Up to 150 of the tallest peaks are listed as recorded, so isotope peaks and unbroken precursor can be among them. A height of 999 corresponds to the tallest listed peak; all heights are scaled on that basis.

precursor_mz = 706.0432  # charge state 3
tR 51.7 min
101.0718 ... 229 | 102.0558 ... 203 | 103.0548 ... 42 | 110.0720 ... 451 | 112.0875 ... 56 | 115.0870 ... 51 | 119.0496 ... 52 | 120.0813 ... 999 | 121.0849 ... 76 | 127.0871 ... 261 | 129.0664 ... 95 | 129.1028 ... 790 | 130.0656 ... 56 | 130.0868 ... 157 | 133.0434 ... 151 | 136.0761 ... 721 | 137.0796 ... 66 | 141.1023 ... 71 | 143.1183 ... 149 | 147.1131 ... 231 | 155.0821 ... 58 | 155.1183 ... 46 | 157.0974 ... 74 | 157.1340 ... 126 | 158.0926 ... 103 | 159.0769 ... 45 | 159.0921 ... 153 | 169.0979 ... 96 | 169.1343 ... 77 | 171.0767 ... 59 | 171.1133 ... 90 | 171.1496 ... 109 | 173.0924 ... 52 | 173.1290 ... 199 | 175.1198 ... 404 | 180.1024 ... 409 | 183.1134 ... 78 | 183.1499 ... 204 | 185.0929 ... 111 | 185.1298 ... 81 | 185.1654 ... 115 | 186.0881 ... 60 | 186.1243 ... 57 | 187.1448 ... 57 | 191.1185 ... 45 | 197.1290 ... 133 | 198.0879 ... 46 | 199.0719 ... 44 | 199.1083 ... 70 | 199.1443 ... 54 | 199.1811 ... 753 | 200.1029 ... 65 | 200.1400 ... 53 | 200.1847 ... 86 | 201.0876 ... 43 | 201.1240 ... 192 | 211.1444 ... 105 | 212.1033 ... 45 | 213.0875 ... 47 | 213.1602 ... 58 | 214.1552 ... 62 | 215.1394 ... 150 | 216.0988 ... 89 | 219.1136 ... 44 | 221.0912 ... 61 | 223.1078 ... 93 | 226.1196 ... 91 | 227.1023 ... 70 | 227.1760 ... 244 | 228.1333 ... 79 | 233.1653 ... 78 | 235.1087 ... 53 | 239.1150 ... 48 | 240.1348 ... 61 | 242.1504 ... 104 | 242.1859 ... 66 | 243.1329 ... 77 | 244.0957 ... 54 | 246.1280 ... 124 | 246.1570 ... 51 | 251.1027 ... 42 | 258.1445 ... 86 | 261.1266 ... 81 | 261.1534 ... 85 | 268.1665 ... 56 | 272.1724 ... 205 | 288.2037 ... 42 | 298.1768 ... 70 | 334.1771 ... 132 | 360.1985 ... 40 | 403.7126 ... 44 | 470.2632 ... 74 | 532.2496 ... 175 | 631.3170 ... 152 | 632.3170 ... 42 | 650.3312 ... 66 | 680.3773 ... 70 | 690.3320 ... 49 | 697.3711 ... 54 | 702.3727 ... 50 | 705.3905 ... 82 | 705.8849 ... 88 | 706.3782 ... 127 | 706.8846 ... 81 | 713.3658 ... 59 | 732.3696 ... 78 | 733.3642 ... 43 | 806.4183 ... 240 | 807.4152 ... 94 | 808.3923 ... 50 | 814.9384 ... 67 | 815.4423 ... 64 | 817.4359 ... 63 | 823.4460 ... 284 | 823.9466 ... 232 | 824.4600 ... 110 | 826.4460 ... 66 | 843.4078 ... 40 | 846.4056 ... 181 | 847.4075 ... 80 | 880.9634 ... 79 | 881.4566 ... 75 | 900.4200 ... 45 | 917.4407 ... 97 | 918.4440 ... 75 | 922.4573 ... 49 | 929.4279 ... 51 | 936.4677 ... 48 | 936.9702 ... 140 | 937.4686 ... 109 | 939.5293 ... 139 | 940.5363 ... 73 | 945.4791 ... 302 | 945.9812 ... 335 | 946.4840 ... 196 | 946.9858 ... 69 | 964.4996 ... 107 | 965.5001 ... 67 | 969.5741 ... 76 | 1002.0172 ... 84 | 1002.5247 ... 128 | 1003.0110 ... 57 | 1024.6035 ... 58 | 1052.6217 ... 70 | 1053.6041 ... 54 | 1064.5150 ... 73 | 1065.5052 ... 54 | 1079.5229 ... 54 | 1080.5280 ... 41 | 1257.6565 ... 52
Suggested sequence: IIEDLRAQIFANTVD[Carbamidomethyl]NAR [0.70]
Precursor neutral mass: 2115.108 Da
Marked peaks:
y1: 175.1198
y2: 246.1570
y3: 360.1985
y4: 532.2496
y5: 631.3170
y6: 732.3696
y7: 846.4056
y8: 917.4407
y9: 1064.5150
y14++: 823.4460
y15++: 880.9634
y16++: 945.4791
y17++: 1002.0172
b2: 227.1760
b8: 939.5293
b8++: 470.2632
b9: 1052.6217
y1-NH3: 158.0926
y8-NH3: 900.4200
y14-NH3++: 814.9384
y16-H2O++: 936.4677
y16-NH3++: 936.9702
a2: 199.1811
Imm-Q: 101.0718
Imm-E: 102.0558
Imm-R-NH3: 112.0875
Imm-F: 120.0813
Imm-F M+1: 121.0849
a2 M+1: 200.1847
y5 M+1: 632.3170
y14-NH3++ M+1: 815.4423
y14++ M+1: 823.9466
y7 M+1: 847.4075
y8 M+1: 918.4440
y16-NH3++ M+1: 937.4686
b8 M+1: 940.5363
y16++ M+1: 945.9812
y16++ M+2: 946.4840
y16++ M+3: 946.9858
y17++ M+1: 1002.5247

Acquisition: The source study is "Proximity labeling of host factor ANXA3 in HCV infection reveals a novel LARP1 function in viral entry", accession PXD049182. Sample details: organism: Homo sapiens; hepatitis C virus; strain: Huh7.5; material: cell lysate streptavidin pull-down; extract: biotinylated proteins, streptavidin enrichment, in-gel trypsin digest. Digestion of the proteins employed trypsin. Peptides were fragmented with HCD and the spectra were recorded on Q Exactive.